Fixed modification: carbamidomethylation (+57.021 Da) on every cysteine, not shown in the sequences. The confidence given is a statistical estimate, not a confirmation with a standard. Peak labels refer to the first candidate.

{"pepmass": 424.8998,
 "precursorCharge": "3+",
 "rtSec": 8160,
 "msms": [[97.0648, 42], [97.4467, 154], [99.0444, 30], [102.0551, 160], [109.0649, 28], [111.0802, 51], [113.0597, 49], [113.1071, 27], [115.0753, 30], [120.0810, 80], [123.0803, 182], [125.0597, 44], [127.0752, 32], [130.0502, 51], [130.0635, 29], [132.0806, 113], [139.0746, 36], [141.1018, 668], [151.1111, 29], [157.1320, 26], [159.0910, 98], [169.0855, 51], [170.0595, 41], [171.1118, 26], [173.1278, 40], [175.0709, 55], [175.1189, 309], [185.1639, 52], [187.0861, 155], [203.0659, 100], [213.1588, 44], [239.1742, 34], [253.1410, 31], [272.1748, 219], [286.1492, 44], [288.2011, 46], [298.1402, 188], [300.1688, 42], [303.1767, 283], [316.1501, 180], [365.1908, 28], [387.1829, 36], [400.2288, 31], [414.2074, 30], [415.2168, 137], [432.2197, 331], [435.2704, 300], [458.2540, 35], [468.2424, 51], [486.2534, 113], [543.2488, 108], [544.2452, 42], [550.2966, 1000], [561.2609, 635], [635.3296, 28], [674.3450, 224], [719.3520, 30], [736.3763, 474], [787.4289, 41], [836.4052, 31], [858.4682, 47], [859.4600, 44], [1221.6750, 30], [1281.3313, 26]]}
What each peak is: 175.12 = y1 +R | 303.18 = y2 +Q | 432.22 = y3 +E | 561.26 = y4 +E | 674.35 = y5 +L | 787.43 = y6 +L | 858.47 = y7 +A | 203.07 = b2 +DS | 316.15 = b3 +L | 415.22 = b4 +V | 486.25 = b5 +A | 286.15 = y2-NH3 | 414.21 = y3-H2O | 543.25 = y4-H2O | 298.14 = b3-H2O | 468.24 = b5-H2O | 175.07 = a2 | 102.06 = Imm-E
Match: DSLVALLEEQR
Match confidence: confident
Other candidates: none close
PTMs: none; Elemental formula: C54H93N15O20; Theoretical neutral mass: 1271.6721 Da; Bond coverage: 9 of 10; Precursor neutral mass: 1271.678 Da

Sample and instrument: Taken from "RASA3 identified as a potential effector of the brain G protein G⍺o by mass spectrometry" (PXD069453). Species sampled: Mus musculus. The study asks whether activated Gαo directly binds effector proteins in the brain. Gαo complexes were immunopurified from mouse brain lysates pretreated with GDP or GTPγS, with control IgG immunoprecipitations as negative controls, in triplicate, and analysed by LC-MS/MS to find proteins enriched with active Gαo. Digestion: trypsin. Instrument: Q Exactive Plus; fragmentation: HCD.